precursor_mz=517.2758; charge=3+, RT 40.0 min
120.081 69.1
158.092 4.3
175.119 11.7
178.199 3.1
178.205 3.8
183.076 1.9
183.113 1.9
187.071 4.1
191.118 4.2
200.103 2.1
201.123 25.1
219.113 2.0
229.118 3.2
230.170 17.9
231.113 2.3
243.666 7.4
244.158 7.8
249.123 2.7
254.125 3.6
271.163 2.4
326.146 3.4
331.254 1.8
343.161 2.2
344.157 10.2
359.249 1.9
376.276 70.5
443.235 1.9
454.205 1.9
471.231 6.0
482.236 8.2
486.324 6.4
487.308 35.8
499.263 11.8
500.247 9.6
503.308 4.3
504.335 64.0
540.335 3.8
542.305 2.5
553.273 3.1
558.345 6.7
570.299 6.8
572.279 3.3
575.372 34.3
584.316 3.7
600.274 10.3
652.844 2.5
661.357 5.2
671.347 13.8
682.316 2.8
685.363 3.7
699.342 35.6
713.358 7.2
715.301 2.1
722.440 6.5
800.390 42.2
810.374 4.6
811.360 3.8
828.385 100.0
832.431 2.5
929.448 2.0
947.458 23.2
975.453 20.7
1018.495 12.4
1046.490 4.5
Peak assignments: 376.276 -> y1 +K(tmt) | 504.335 -> y2 +Q | 575.372 -> y3 +A | 722.440 -> y4 +F | 661.357 -> y9^2 | 229.118 -> b2 +DL | 343.161 -> b3 +N | 499.263 -> b4 +R | 570.299 -> b5 +A | 699.342 -> b6 +E | 828.385 -> b7 +E | 975.453 -> b8 +F | 1046.490 -> b9 +A | 359.249 -> y1-17 | 486.324 -> y2-18 | 487.308 -> y2-17 | 244.158 -> y2-17^2 | 558.345 -> y3-17 | 652.844 -> y9-17^2 | 482.236 -> b4-17 | 553.273 -> b5-17 | 682.316 -> b6-17 | 810.374 -> b7-18 | 811.360 -> b7-17 | 201.123 -> a2 | 542.305 -> a5 | 671.347 -> a6 | 800.390 -> a7 | 947.458 -> a8 | 1018.495 -> a9 | 191.118 -> internal FA-28 | 200.103 -> internal AQ | 219.113 -> internal FA | 471.231 -> internal NRAE | 120.081 -> imm. F | 230.170 -> tag ion
Best hit: DLNRAEEFAQK(tmt)
Match confidence: 0.99
Error: -2.8 ppm
Backbone bonds with an ion: 9 of 10
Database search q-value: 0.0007
Source protein: Trans-1,2-dihydrobenzene-1,2-diol dehydrogenase (Dhdh, Q9DBB8)
Observed mass: 1548.806 Da
Order taken from the database: D1-L2

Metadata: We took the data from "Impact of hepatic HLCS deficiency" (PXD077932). Sample organism: Mus musculus. Conditions of this sample: run type: fraction series; material: liver; genotype: Hlcs floxed; time: 24 h fasted; tmt mix: eGFP-injected control and iCre-injected Hlcs liver knockout; fraction: 9. Digestion: trypsin. For these measurements the instrument was Orbitrap Fusion Lumos and fragmentation was done by HCD.